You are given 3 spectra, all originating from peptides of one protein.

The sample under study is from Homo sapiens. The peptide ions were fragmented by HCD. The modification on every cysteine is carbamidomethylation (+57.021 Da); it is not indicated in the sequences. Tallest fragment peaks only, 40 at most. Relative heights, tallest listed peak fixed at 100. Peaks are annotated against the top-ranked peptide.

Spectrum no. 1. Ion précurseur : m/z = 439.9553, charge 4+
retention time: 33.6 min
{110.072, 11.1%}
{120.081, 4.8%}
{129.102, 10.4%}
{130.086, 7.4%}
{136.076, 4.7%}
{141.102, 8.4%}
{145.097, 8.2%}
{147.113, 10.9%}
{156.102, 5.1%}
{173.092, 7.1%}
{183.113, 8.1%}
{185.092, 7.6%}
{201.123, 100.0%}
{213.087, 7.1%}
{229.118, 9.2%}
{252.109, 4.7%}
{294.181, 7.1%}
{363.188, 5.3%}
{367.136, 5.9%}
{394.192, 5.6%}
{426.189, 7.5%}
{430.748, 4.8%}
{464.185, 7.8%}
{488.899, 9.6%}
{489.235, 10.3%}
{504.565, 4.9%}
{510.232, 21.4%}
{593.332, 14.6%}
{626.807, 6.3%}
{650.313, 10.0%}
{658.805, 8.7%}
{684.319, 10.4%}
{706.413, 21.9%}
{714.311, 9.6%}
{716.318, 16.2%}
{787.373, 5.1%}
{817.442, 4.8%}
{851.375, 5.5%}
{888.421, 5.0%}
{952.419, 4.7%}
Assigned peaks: y1 147.113, y3 363.188, y6 714.311, y7 851.375, y7^2 426.189, y8 952.419, y12^2 658.805, y13^2 716.318, b2 229.118, y1-H2O 129.102, y1-NH3 130.086, y3-H2O^2 173.092, y6-CH4SO 650.313, y12-CH4SO^2 626.807, y13-CH4SO^2 684.319, b8-H2O 787.373, b8-H2O^2 394.192, b9-H2O 888.421, a2 201.123, int. PD-CO 185.092, int. PD 213.087, int. GGH 252.109, int. DGGH 367.136, int. PDGGH 464.185, imm(H) 110.072, imm(F) 120.081
Putative peptide: DLPDGGHLTHGFM[Oxidation]TDK, 0.99

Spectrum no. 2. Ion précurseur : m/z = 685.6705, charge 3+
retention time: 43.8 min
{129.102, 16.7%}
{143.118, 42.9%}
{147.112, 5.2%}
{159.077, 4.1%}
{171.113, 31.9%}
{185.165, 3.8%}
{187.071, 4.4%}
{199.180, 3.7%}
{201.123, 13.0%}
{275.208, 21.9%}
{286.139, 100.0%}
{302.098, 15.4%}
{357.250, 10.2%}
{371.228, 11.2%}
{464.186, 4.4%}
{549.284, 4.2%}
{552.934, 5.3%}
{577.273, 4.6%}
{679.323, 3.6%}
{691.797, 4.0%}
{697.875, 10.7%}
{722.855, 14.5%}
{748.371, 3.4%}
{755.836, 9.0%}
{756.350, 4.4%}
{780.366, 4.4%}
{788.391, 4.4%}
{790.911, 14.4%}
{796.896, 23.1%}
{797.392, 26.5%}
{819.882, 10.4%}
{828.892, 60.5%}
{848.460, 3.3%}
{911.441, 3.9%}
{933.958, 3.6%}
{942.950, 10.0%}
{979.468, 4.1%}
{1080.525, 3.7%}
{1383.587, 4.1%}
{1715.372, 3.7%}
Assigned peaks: y1 147.112, y2 275.208, y8 979.468, y9 1080.525, y13^2 722.855, y14^2 780.366, y15^2 828.892, y17^2 942.950, b2 171.113, b3 286.139, y1-H2O 129.102, y14-CH4SO^2 748.371, y15-CH4SO^2 796.896, y15-H2O^2 819.882, a2 143.118, int. PDGGH 464.186, int. PDGGHL 577.273, y15-CH4SO^2 iso1 797.392
Putative peptide: GLDLPDGGHLTHGFM[Oxidation]TDKK, 0.99

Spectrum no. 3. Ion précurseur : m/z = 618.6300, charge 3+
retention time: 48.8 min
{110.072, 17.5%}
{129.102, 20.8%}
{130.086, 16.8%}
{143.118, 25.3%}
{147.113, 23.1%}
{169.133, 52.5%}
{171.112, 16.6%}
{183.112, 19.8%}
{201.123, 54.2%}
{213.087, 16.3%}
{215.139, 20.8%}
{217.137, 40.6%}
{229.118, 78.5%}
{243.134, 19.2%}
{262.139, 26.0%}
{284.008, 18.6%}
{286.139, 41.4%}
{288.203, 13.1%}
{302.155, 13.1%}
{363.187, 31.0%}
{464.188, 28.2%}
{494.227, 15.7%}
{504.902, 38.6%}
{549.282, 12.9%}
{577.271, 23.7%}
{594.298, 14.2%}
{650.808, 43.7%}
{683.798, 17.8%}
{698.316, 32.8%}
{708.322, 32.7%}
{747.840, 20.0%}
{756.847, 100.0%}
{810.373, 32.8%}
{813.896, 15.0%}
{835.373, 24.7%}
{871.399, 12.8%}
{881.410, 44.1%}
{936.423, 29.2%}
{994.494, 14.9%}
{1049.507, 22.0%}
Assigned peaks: y1 147.113, y2 262.139, y3 363.187, y4 494.227, y6 698.316, y7 835.373, y8 936.423, y9 1049.507, y12^2 650.808, y13^2 708.322, y14^2 756.847, y14^3 504.902, b2 229.118, y1-H2O 129.102, y1-NH3 130.086, y14-H2O^2 747.840, a2 201.123, int. PD 213.087, int. LT 215.139, int. PDGGH 464.188, int. PDGGHL 577.271, imm(H) 110.072
Putative peptide: LDLPDGGHLTHGFMTDK, 0.90

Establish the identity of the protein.
Serine hydroxymethyltransferase, cytosolic (SHMT1, P34896).

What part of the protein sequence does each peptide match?
GLDLPDGGHLTHGFMTDKK (140-158), LDLPDGGHLTHGFMTDK (141-157), DLPDGGHLTHGFMTDK (142-157).

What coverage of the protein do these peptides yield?
4% (19 of 483 residues).